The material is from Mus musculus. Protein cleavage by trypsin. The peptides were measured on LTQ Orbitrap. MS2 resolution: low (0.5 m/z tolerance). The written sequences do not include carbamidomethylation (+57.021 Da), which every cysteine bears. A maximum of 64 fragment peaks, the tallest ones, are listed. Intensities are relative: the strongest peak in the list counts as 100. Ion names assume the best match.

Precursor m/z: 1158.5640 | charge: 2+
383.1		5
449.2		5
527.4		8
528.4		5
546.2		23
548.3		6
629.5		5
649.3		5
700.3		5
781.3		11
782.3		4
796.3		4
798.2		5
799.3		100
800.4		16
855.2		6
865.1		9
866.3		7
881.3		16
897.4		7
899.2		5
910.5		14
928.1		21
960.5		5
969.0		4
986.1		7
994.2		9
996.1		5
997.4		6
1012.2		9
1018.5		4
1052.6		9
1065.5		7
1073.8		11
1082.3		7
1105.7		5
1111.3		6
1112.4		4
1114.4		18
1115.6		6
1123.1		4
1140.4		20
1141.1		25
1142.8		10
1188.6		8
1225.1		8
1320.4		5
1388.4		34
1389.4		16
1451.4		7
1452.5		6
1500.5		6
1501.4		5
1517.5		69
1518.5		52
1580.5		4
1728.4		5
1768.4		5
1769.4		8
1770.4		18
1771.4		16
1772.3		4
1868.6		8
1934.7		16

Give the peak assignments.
[(799.3, "y7"), (1517.5, "b13"), (1518.5, "b13 M+1"), (1388.4, "b12"), (546.2, "y4"), (928.1, "y8"), (1770.4, "b16"), (1771.4, "b16 M+1"), (1389.4, "b12 M+1"), (800.4, "y7 M+1"), (910.5, "y8-H2O"), (781.3, "y7-H2O"), (1052.6, "y18++"), (865.1, "b8"), (1451.4, "y12"), (548.3, "b5"), (1500.5, "b13-NH3"), (1111.3, "b10"), (1452.5, "y12 M+1"), (1320.4, "y11"), (1768.4, "y15"), (649.3, "b6"), (996.1, "b9"), (1501.4, "b13-NH3 M+1"), (449.2, "b4"), (383.1, "y3"), (1580.5, "y13"), (1112.4, "b10 M+1")]

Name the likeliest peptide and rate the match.
1. VIHVVTSEMDNYEPGVYTEK[Label:13C(6)] - 99%

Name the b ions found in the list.
b4, b5, b6, b8, b9, b10, b12, b13 and b16.